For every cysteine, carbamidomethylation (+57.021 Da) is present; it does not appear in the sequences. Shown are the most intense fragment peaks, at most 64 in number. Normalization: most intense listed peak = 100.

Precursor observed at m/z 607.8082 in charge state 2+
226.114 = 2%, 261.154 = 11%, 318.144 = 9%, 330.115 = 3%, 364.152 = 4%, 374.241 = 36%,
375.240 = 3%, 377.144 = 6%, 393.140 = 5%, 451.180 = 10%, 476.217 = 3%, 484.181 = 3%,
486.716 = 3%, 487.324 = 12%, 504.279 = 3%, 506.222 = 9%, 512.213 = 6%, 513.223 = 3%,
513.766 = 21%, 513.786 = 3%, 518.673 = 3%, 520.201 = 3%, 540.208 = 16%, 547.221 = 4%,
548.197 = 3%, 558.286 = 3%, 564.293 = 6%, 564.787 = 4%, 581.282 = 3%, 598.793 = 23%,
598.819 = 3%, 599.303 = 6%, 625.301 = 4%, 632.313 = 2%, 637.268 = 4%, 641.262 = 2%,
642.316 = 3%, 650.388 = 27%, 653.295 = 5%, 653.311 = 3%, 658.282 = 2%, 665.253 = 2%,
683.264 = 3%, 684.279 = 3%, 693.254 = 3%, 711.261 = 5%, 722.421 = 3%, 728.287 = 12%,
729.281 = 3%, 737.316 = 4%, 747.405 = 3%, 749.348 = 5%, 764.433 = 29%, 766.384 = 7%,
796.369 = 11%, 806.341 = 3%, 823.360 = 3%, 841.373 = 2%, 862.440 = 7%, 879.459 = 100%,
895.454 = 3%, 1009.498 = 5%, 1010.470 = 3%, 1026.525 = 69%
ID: STFDNYILNK (almost certain)
Modified residues: none; Molecular formula: C55H83N13O18; Calculated monoisotopic mass: 1213.5979 Da; Cleavages seen: 8 of 9; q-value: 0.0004; Measured neutral mass: 1213.602 Da
Peak labels: 879.459 is y7, 1026.525 is y8, 374.241 is y3, 764.433 is y6, 650.388 is y5, 598.793 is precursor-H2O++, 513.766 is y8++, 540.208 is int FDNY, 487.324 is y4, 728.287 is b6, 261.154 is y2, 451.180 is b4, 506.222 is int DNYI, 318.144 is b3-H2O, 862.440 is y7-NH3, 377.144 is int FDN, 564.293 is y9++, 711.261 is b6-NH3, 1009.498 is y8-NH3, 393.140 is int DNY, 547.221 is b5-H2O, 364.152 is int TFD, 823.360 is b7-H2O, 504.279 is int NYIL, 548.197 is b5-NH3, 747.405 is y6-NH3, 841.373 is b7

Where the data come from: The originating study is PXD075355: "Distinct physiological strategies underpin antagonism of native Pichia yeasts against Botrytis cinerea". Species in the dataset: Pichia kudriavzevii and Pichia kluyveri. Sample conditions: material: cells from culture; treatment: mono-culture. Digestion protease: trypsin. These spectra were measured on timsTOF Pro.